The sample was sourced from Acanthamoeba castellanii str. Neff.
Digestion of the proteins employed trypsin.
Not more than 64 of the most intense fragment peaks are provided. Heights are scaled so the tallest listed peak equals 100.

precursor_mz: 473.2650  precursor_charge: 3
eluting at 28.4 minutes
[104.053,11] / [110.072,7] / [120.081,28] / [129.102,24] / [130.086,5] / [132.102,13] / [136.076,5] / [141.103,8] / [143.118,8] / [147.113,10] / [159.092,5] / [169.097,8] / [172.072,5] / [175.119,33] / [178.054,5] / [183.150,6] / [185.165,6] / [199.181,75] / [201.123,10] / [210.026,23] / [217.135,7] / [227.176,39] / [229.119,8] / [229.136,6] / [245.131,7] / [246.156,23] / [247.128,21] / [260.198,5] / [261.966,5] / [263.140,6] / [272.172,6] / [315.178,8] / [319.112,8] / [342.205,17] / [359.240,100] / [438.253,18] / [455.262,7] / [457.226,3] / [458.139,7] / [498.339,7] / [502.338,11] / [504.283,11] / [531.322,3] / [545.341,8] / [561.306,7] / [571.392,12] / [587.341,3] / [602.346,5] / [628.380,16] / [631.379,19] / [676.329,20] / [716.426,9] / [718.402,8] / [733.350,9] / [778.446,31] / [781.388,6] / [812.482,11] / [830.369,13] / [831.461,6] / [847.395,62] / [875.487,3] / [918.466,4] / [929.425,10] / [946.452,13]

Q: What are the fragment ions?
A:
m/z 359.240: y(3)
m/z 847.395: b(8)
m/z 175.119: y(1)
m/z 120.081: imm F
m/z 246.156: y(2)
m/z 676.329: b(6)
m/z 830.369: b(8)-NH3
m/z 571.392: y(5)
m/z 504.283: b(4)
m/z 733.350: b(7)
m/z 561.306: b(5)

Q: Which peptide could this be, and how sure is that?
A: KFDLGDGNVLLAR (99%)

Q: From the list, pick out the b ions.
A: b4, b5, b6, b7 and b8.